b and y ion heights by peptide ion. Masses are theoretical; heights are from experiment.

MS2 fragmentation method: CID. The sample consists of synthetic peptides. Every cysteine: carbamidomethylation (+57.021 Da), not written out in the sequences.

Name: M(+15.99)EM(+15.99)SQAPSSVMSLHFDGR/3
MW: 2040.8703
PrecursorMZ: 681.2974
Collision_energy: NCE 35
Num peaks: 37
232.140 285 y2
277.085 169 b2
316.151 45 y5++
347.167 71 y3
416.209 95 y7++
424.121 265 b3
481.729 123 y8++
494.236 182 y4
511.153 252 b4
574.779 240 y10++
618.296 229 y11++
631.295 352 y5
639.211 535 b5
666.822 999 y12++
702.340 992 y13++
710.248 180 b6
744.379 157 y6
766.370 571 y14++
774.828 84 b14++
807.301 70 b7
809.886 679 y15++
831.411 417 y7
848.362 322 b15++
883.403 676 y16++
894.333 60 b8
905.876 951 b16++
934.387 84 b17++
947.925 199 y17++
962.451 184 y8
981.365 46 b9
1061.520 44 y9
1080.434 97 b10
1148.552 56 y10
1211.474 21 b11
1235.584 34 y11
1332.636 40 y12
1411.590 6 b13

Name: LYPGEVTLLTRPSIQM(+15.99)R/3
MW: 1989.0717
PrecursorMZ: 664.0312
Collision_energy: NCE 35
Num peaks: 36
277.155 999 b2
282.152 26 y4++
322.154 15 y2
325.668 8 y5++
374.195 137 y6++
374.207 137 b3
431.229 54 b4
450.213 22 y3
452.245 271 y7++
502.769 223 y8++
559.311 241 y9++
560.271 205 b5
615.853 203 y10++
622.356 700 b11++
650.329 481 y5
659.340 3 b6
666.377 7 y11++
670.882 27 b12++
714.398 105 b13++
715.911 189 y12++
747.382 693 y6
760.388 126 b7
770.940 147 b14++
780.432 227 y13++
808.943 454 y14++
834.970 57 b15++
873.472 162 b8
903.483 209 y7
908.487 122 b16++
939.001 184 y16++
986.556 68 b9
1087.603 101 b10
1117.615 6 y9
1230.699 27 y10
1243.704 22 b11
1430.815 5 y12

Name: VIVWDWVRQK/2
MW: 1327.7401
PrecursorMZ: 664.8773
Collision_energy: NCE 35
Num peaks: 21
213.160 161 b2
275.171 20 y2
312.228 84 b3
358.714 33 y5++
416.227 11 y6++
431.272 244 y3
498.307 65 b4
509.267 434 y7++
530.341 157 y4
558.801 999 y8++
613.334 163 b5
615.343 191 y9++
716.420 588 y5
799.414 54 b6
831.447 523 y6
898.482 38 b7
1017.526 519 y7
1054.583 134 b8
1116.595 330 y8
1182.642 102 b9
1229.679 2 y9

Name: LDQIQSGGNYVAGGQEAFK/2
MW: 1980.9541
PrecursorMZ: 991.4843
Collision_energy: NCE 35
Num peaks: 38
294.181 14 y2
357.177 183 b3
365.218 47 y3
470.261 129 b4
494.261 85 y4
535.269 14 y10++
592.291 26 y11++
598.320 190 b5
622.320 77 y5
649.312 255 y13++
679.341 166 y6
685.352 132 b6
736.362 893 y7
742.373 80 b7
799.394 66 b8
807.400 999 y8
813.400 57 y16++
877.429 264 y17++
906.468 455 y9
913.437 118 b9
934.942 220 y18++
1069.531 296 y10
1076.501 204 b10
1175.569 311 b11
1183.574 104 y11
1240.596 365 y12
1246.606 321 b12
1297.617 544 y13
1303.628 64 b13
1360.649 55 b14
1384.649 638 y14
1488.708 72 b15
1512.708 276 y15
1617.750 67 b16
1625.792 41 y16
1688.787 45 b17
1753.850 3 y17
1835.856 81 b18

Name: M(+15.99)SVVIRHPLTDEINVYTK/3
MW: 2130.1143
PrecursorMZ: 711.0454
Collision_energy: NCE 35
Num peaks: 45
235.075 82 b2
248.160 44 y2
334.143 155 b3
351.702 41 b6++
369.213 51 y6++
411.224 138 y3
420.231 90 b7++
433.212 53 b4
468.758 129 b8++
491.248 44 y8++
510.292 65 y4
525.300 307 b9++
541.772 68 y9++
546.296 52 b5
575.824 116 b10++
598.314 89 y10++
624.335 183 y5
633.337 301 b11++
646.840 999 y11++
702.397 980 b6
715.370 4 y12++
737.419 100 y6
754.401 83 b13++
793.420 126 y13++
811.422 267 b14++
839.456 537 b7
849.962 523 y14++
860.956 337 b15++
866.462 258 y7
899.497 809 y15++
936.508 63 b8
942.488 118 b16++
949.031 458 y16++
981.489 218 y8
992.547 211 y17++
993.012 211 b17++
1049.592 47 b9
1082.536 419 y9
1150.640 16 b10
1195.620 98 y10
1265.667 18 b11
1292.673 66 y11
1429.732 7 y12
1507.794 10 b13
1621.837 3 b14

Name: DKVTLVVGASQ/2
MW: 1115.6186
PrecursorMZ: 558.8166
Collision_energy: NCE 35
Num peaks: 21
234.108 271 y2
244.129 169 b2
279.168 36 b5++
305.146 17 y3
343.198 93 b3
362.167 436 y4
378.237 36 b7++
442.266 173 b9++
444.245 309 b4
461.235 876 y5
485.782 384 b10++
501.303 609 y10++
656.398 876 b6
673.388 185 y7
755.466 999 b7
774.436 131 y8
812.488 74 b8
873.504 259 y9
883.525 226 b9
970.557 430 b10
1001.599 4 y10

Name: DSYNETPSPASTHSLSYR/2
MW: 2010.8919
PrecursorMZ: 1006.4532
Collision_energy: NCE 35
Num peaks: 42
338.182 12 y2
366.130 3 b3
425.214 45 y3
480.173 11 b4
511.257 3 y9++
538.298 28 y4
559.783 45 y10++
603.299 13 y11++
609.215 44 b5
625.330 76 y5
651.826 45 y12++
694.292 8 b13++
702.349 65 y13++
710.263 52 b6
762.389 89 y6
766.871 19 y14++
794.350 1 b15++
807.316 4 b7
823.892 51 y15++
863.437 59 y7
894.348 21 b8
905.424 46 y16++
919.397 2 b17++
948.940 249 y17++
950.469 120 y8
991.400 7 b9
1021.506 15 y9
1062.438 14 b10
1118.559 262 y10
1149.469 6 b11
1205.591 55 y11
1250.517 10 b12
1302.644 999 y12
1387.576 56 b13
1403.691 193 y13
1474.608 21 b14
1532.734 27 y14
1587.692 45 b15
1646.777 10 y15
1674.724 11 b16
1809.840 1 y16
1837.787 21 b17

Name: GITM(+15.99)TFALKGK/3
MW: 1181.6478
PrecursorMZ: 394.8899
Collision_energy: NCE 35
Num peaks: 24
147.113 38 y1
166.618 3 y3++
171.113 101 b2
204.134 7 y2
223.160 18 y4++
258.679 17 y5++
272.160 12 b3
332.213 89 y6++
332.229 89 y3
382.737 121 y7++
419.196 6 b4
445.313 29 y4
456.255 57 y8++
490.268 11 b9++
506.778 999 y9++
516.350 14 y5
518.778 22 b10++
520.244 10 b5
563.320 14 y10++
663.419 2 y6
667.312 3 b6
764.466 3 y7
851.433 1 b8
911.502 1 y8